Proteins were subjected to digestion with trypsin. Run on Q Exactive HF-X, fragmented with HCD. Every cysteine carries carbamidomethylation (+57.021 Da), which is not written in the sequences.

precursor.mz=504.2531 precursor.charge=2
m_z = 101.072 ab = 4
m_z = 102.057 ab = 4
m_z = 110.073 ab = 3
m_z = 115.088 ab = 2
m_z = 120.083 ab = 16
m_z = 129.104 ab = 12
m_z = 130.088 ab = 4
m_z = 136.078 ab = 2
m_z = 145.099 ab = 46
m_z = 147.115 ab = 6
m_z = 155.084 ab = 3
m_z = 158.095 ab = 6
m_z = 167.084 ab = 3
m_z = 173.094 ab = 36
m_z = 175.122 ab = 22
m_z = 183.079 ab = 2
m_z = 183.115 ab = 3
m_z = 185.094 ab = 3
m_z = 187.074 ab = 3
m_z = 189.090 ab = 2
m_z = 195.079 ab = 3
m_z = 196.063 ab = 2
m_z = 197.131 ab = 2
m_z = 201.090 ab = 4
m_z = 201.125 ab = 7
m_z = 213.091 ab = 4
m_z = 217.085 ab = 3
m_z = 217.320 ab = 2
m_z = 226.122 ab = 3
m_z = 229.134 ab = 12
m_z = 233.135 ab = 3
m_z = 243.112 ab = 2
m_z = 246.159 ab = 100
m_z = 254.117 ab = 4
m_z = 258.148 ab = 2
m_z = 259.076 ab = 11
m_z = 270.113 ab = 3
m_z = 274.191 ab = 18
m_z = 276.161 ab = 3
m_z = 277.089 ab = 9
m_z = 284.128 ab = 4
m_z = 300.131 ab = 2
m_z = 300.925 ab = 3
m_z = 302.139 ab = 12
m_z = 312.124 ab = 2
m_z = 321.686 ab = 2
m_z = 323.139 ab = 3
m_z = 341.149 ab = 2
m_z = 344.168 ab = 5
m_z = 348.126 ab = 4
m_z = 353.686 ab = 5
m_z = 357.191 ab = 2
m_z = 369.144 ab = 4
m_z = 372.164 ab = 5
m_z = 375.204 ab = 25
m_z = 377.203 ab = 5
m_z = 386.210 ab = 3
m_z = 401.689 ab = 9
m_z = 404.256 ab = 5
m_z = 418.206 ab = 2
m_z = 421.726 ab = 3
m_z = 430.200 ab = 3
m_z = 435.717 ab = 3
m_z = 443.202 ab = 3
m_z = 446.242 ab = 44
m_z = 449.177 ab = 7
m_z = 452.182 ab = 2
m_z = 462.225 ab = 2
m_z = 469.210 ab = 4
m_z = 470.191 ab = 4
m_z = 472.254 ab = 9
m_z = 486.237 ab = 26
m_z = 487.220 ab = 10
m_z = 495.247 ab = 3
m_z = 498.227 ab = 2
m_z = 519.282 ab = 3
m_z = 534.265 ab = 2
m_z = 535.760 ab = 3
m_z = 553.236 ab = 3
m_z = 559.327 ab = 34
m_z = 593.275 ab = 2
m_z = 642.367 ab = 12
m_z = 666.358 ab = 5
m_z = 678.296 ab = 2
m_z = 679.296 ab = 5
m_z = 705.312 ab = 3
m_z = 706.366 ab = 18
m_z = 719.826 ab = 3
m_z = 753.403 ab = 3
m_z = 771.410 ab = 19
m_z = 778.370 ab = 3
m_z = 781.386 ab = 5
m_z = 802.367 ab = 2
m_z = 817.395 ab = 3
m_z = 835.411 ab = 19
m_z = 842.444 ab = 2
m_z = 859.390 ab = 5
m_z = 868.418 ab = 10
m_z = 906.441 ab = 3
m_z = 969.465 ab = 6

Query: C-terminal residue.
Arginine, i.e. R.

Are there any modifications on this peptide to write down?
Yes, it bears oxidation on M4.

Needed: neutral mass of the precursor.
Taking the proton mass 1.00728 off the m/z and then multiplying by 2 gives 1006.492 Da.

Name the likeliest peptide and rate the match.
TAEM(+15.99)IAEAR
Probability: 99%

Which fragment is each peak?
[(102.057, "imm. E"), (145.099, "a2"), (155.084, "b2-H2O"), (158.095, "y1-NH3"), (173.094, "b2"), (175.122, "y1"), (183.079, "internal AE-H2O"), (201.090, "internal AE"), (229.134, "y2-NH3"), (246.159, "y2"), (259.076, "internal EM(+15.99)-H2O"), (277.089, "internal EM(+15.99)"), (284.128, "b3-H2O"), (302.139, "b3"), (321.686, "y6-CH4SO++"), (348.126, "internal AEM(+15.99)"), (353.686, "y6++"), (357.191, "y3-H2O"), (375.204, "y3"), (386.210, "y7-CH4SO++"), (418.206, "y7++"), (446.242, "y4"), (449.177, "b4"), (472.254, "precursor-CH4SO++"), (495.247, "precursor-H2O++"), (559.327, "y5"), (642.367, "y6-CH4SO"), (706.366, "y6"), (771.410, "y7-CH4SO"), (817.395, "y7-H2O"), (835.411, "y7"), (842.444, "y8-CH4SO"), (906.441, "y8")]